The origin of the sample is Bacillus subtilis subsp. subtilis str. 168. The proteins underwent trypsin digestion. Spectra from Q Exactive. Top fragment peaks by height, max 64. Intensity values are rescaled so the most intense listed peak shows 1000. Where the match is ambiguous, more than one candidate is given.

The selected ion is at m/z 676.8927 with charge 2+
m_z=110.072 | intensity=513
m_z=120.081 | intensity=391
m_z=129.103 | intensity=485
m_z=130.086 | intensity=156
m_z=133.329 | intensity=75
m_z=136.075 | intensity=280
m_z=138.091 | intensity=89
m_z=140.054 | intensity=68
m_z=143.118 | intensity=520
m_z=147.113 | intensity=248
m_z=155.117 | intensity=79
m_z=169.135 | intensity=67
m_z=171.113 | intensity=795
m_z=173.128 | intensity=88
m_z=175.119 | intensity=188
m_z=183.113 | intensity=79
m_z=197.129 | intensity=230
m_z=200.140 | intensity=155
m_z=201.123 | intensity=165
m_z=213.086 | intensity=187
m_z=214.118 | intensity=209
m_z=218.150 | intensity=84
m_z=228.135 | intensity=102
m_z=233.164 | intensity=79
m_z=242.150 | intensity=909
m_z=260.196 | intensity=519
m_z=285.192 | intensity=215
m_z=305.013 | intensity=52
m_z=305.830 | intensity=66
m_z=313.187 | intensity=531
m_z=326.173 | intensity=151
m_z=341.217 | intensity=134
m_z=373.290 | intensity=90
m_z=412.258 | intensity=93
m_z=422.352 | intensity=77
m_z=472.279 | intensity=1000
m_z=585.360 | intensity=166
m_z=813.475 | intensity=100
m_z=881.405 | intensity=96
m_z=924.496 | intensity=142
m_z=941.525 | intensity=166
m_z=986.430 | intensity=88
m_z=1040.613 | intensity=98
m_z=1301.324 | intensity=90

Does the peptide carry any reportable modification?
None.

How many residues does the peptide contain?
Number of residues: 13.

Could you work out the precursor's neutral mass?
1351.771 Da, found by subtracting 1.00728 from the m/z and multiplying the difference by 2.

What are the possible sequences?
  VAAAVQEVLPDIK	secure, 99%

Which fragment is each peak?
[(129.103, "y1-H2O"), (130.086, "y1-NH3"), (143.118, "a2"), (147.113, "y1"), (171.113, "b2"), (200.140, "int. VQ-CO"), (213.086, "int. PD"), (214.118, "int. AAA"), (228.135, "int. VQ"), (242.150, "b3"), (260.196, "y2"), (285.192, "a4"), (313.187, "b4"), (326.173, "int. LPD"), (412.258, "b5"), (472.279, "y4"), (585.360, "y5"), (813.475, "y7"), (924.496, "y8-NH3"), (941.525, "y8"), (1040.613, "y9")]